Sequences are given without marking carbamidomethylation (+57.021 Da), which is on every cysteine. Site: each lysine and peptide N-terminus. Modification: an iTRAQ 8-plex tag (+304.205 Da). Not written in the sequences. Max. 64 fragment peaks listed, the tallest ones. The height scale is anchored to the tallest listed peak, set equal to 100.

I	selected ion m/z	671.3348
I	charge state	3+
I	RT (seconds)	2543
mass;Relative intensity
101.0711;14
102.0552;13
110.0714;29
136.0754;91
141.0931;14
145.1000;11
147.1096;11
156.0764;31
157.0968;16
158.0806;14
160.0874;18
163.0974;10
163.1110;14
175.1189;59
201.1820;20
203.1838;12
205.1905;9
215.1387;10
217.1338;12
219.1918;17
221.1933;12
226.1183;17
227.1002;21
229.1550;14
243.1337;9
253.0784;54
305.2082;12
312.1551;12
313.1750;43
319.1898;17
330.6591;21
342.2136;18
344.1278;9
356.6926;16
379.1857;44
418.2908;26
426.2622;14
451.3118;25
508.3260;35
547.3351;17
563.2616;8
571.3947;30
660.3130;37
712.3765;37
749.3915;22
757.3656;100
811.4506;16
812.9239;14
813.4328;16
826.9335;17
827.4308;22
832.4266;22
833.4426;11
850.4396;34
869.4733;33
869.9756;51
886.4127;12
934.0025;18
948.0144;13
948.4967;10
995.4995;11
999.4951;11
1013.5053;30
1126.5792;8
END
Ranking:
* LESDTYLEPPEVCR | 0.99
Calculated monoisotopic mass: 2010.9875 Da | Mass error: -2.5 ppm | Explained intensity: 39% | Taxon: Penaeus vannamei | Neutral mass: 2010.983 Da | Peptide ends: one end was not made by the enzyme | Residues whose order the peaks leave open: S3-D4, E11-C13
What each peak is: 175.1189 y1 +R; 563.2616 y4 +EVC; 660.3130 y5 +P; 330.6591 y5++; 757.3656 y6 +P; 379.1857 y6++; 886.4127 y7 +E; 999.4951 y8 +L; 418.2908 b1 +L; 547.3351 b2 +E; 749.3915 b4 +SD; 850.4396 b5 +T; 1013.5053 b6 +Y; 1126.5792 b7 +L; 832.4266 b5-H2O; 995.4995 b6-H2O; 102.0552 immonium E; 136.0754 immonium Y

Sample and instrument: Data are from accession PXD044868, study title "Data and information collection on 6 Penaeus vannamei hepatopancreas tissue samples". Organism(s): Penaeus vannamei. Experimental condition: material: hepatopancreas; treatment: white spot syndrome virus infection; time: 12 h post infection. The sample was digested using trypsin. The spectra were recorded on Q Exactive HF.